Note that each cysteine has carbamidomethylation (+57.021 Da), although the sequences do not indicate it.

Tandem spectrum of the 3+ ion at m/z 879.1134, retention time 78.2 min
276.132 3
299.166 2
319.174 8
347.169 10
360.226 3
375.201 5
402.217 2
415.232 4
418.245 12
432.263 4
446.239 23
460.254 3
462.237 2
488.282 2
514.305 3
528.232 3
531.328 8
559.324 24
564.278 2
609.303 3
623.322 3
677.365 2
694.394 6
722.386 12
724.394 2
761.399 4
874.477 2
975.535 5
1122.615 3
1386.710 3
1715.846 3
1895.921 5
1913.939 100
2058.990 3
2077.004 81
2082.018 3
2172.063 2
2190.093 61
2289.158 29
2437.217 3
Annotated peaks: {"internal GAF": 276.132, "a4": 319.174, "b4": 347.169, "internal FVL": 360.226, "internal GAFV": 375.201, "a5": 418.245, "b5": 446.239, "internal PTVDD": 528.232, "a6": 531.328, "b6": 559.324, "a7": 694.394, "b7": 722.386, "y6": 761.399, "y7": 874.477, "y8": 975.535, "y9": 1122.615, "y11": 1386.710, "y14": 1715.846, "y16-H2O": 1895.921, "y16": 1913.939, "y17-H2O": 2058.990, "y17": 2077.004, "y18-H2O": 2172.063, "y18": 2190.093, "y19": 2289.158}
Likeliest peptide: AGAFVLYPTVDDTYFTLDELKEK (probable, 90%)
Modified residues: none; Calculated mass: 2634.3105 Da; Explained intensity: 91%; From protein: Molecular chaperone HtpG (SAMN05444388_103243, A0A1M5KWR6); Location: 398-420; Protein's organism: Flavobacterium johnsoniae; Residues the ladder does not order: A1-F4, P8-T9, V10-D12, T13-Y14, D18-K23

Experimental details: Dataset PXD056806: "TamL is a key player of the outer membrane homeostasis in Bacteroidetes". Sample origin: Flavobacterium johnsoniae. Experimental condition: medium: CYE medium. Enzyme: trypsin. Spectra were acquired on timsTOF Pro.